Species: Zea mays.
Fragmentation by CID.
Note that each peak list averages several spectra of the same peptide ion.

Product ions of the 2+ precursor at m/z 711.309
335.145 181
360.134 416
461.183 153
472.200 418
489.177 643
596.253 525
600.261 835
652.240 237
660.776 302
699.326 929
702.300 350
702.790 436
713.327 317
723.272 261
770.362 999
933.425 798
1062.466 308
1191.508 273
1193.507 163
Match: TEEEYAVQHC(+57.02)R
ID confidence: very strong
Mods: carbamidomethylation on C10; Formula: C58H88N18O22S; Monoisotopic mass: 1420.6041 Da; Matched intensity: 94%; Bond coverage: 9 of 10; Order taken from the database: C10-R11
Annotated peaks:
- 335.145: y2
- 360.134: b3
- 461.183: a4
- 472.200: y3
- 489.177: b4
- 596.253: y9^2
- 600.261: y4
- 652.240: b5
- 660.776: y10^2
- 699.326: y5
- 702.300: p-H2O^2
- 702.790: p-NH3^2
- 723.272: b6
- 770.362: y6
- 933.425: y7
- 1062.466: y8
- 1191.508: y9